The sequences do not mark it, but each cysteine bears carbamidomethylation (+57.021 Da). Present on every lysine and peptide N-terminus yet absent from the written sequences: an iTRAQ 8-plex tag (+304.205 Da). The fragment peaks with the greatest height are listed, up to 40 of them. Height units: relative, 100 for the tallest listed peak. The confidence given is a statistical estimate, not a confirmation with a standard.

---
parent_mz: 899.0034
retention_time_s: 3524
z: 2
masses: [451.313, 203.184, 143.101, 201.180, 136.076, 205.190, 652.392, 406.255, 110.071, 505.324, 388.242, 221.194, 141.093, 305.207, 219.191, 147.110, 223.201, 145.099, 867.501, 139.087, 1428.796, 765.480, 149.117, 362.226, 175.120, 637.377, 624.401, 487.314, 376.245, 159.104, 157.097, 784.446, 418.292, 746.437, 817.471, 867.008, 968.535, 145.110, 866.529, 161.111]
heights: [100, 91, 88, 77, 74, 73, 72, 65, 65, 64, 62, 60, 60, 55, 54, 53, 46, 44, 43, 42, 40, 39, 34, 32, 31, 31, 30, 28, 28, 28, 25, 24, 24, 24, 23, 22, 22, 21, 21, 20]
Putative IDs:
1) TVFLTM[Oxidation]FGEK	confident
Monoisotopic mass: 1796.0004 Da; Cleavages seen: 8 of 9; Precursor neutral mass: 1795.992 Da; Order not shown by the fragments: G8-E9
Interpreted peaks:
- b1, 406.255
- y1, 451.313
- b2-H2O, 487.314
- b2, 505.324
- a3, 624.401
- y3, 637.377
- b3, 652.392
- b4, 765.480
- y4, 784.446
- b5, 866.529

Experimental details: The analysed material came from Sus scrofa domesticus. Sample conditions: run type: fraction series; strain: Duroc x Landrace x Large White crossbred; material: longissimus dorsi skeletal muscle; multiplexed diets: control (1.31% lysine), lysine deficiency (0.83% lysine), lysine rescue, pooled reference; fraction: 10. Cleavage enzyme: trypsin. Instrument used: Orbitrap Fusion. Fragmentation used: HCD.